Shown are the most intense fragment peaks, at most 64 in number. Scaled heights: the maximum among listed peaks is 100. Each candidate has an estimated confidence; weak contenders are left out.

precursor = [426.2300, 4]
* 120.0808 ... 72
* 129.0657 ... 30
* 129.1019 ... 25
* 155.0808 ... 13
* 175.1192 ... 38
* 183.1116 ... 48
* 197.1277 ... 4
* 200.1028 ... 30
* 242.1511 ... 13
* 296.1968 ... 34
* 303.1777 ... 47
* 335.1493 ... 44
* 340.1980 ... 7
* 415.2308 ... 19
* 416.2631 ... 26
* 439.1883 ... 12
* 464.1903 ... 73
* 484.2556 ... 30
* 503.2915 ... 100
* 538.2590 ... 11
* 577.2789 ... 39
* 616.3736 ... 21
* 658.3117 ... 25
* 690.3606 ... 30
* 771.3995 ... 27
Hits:
1. KGATGENLLQLLEC[Carbamidomethyl]R (confidence 99%)
Modifications: carbamidomethylation on C14; Elemental formula: C71H124N22O24S; Precursor error: +1.7 ppm; Explained intensity: 51%; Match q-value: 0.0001; Protein: Small ribosomal subunit protein uS4 (rpsD, Q88QL2); Location: 83-97; Species: Pseudomonas putida; Residues whose order the peaks leave open: K1-G5, E6-N7, L9-Q10
Fragment annotation: b3-H2O++ 120.0808, int. GA 129.0657, y1 175.1192, int. LQ 242.1511, y2 335.1493, b4-H2O 340.1980, b5 415.2308, y3 464.1903, y4 577.2789, b7 658.3117, y5 690.3606, b8 771.3995

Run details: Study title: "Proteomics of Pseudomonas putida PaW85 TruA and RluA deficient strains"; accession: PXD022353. In terms of species, the sample is from Pseudomonas putida KT2440. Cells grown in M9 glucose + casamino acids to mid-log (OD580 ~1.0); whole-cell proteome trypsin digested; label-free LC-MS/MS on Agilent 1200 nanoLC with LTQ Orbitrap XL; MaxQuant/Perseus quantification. Recorded for this sample: strain: PaW85 (KT2440 isogenic); material: whole cells; genotype: rluA deletion; medium: M9 glucose + casamino acids; time: mid-log phase. The digesting enzyme was trypsin. The mass spectrometer used for acquisition was LTQ Orbitrap XL.